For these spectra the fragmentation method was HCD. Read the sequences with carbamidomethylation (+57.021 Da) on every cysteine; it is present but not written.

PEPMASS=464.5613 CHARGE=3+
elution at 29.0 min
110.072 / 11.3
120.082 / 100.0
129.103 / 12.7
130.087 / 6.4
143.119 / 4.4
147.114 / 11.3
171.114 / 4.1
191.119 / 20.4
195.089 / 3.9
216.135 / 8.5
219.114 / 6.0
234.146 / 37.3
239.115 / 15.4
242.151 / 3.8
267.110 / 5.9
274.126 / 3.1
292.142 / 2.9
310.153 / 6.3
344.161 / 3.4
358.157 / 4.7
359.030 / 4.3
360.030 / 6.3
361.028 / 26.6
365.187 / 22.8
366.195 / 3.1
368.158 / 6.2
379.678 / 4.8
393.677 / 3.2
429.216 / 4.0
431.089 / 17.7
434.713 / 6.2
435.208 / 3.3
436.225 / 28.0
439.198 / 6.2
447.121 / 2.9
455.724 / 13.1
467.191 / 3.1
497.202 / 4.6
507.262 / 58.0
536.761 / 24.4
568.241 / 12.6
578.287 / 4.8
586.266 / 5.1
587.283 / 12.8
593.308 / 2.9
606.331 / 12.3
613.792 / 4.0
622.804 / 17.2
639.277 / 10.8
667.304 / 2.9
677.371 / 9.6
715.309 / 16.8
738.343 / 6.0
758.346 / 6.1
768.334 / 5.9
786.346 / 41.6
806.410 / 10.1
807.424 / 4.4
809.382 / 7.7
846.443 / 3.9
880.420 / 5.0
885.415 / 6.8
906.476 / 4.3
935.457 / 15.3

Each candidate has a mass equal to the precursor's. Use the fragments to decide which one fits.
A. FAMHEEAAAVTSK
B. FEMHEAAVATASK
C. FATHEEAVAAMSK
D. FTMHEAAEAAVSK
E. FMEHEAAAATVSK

Option C. Compare the matched b and y ions: 5 for A, 3 for B, 19 for C, 3 for D and 3 for E.

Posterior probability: 0.99
Peak labels: 147.114 [y1], 234.146 [y2], 365.187 [y3], 436.225 [y4], 507.262 [y5], 606.331 [y6], 677.371 [y7], 806.410 [y8], 935.457 [y9], 536.761 [y10 2+], 587.283 [y11 2+], 622.804 [y12 2+], 219.114 [b2], 586.266 [b5], 715.309 [b6], 358.157 [b6 2+], 786.346 [b7], 393.677 [b7 2+], 885.415 [b8], 129.103 [y1-H2O], 130.087 [y1-NH3], 216.135 [y2-H2O], 768.334 [b7-H2O], 191.119 [a2], 758.346 [a7], 143.119 [int(AV-CO)], 171.114 [int(AV)], 239.115 [int(TH)], 242.151 [int(AVA)], 267.110 [int(HE)], 274.126 [int(AAM)], 292.142 [int(ATH-H2O)], 310.153 [int(ATH)], 368.158 [int(THE)], 439.198 [int(ATHE)], 467.191 [int(HEEA)], 497.202 [int(THEE)], 110.072 [immonium H], 120.082 [immonium F]